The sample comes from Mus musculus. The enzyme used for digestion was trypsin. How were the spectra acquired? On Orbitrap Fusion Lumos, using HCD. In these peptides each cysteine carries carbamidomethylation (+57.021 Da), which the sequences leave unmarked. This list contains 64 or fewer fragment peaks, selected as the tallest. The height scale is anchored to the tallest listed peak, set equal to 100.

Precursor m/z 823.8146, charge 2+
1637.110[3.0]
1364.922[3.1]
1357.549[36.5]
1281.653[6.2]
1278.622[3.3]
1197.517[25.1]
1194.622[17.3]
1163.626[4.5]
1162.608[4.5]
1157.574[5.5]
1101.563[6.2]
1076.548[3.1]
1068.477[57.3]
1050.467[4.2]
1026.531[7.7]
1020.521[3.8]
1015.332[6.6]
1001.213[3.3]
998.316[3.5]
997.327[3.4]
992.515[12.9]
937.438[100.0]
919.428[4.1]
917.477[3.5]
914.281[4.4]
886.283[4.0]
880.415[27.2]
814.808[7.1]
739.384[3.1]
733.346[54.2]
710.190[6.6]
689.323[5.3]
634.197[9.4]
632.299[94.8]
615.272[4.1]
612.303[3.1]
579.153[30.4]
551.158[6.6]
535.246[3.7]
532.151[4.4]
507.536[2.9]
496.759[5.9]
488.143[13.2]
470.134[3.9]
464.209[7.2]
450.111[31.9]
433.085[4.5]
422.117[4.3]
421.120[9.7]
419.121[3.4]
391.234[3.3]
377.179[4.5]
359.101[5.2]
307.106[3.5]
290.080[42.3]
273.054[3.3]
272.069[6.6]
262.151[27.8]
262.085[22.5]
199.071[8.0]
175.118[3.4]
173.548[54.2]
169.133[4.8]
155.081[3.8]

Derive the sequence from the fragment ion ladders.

For the precursor at m/z 823.8146 in charge state 2+, the neutral mass is 1645.615 Da.

For the y series, read from the C-terminus and start from water plus a proton (19.018):
y1 175.118: +156.100 = R
y2 262.151: +87.033 = S
y3 377.179: +115.028 = D
y4 464.209: +87.030 = S
y5 535.246: +71.037 = A
y6 632.299: +97.053 = P
y7 733.346: +101.047 = T
y8 880.415: +147.069 = F
y9 937.438: +57.023 = G
y10 1068.477: +131.039 = M
y11 1197.517: +129.040 = E
y12 1357.549: +160.032 = C(+57.02)
From the final y ion to the full peptide (MH+): 289.07 = tentatively C(+57.02) + E, order unknown

From a start of one proton (1.007), the b ions read from the N-terminal end:
b2 290.080: +289.073 = tentatively C(+57.02) + E, order unknown
b3 450.111: +160.031 = C(+57.02)
b4 579.153: +129.042 = E
b5 710.190: +131.037 = M
b7 914.281: +204.091 = tentatively F + G, order unknown
b8 1015.332: +101.051 = T

From these steps alone: <289.073>CEMGFTPASDSR.

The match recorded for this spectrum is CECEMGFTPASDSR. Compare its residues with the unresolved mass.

The gap of 289.073 is C(cam)E, calculated 289.073.
The whole peptide comes to 1645.617 Da, against 1645.615 measured.

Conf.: confident, 99%
Ions assigned:
mz,ion
175.118,y1
262.085,a2
262.151,y2
272.069,b2-H2O
290.080,b2
377.179,y3
419.121,int(ECE)
421.120,int(CEM)
422.117,a3
450.111,b3
464.209,y4
535.246,y5
551.158,a4
579.153,b4
615.272,y6-NH3
632.299,y6
710.190,b5
733.346,y7
814.808,prec-H2O^2
880.415,y8
886.283,a7
914.281,b7
919.428,y9-H2O
937.438,y9
997.327,b8-H2O
1015.332,b8
1050.467,y10-H2O
1068.477,y10
1197.517,y11
1357.549,y12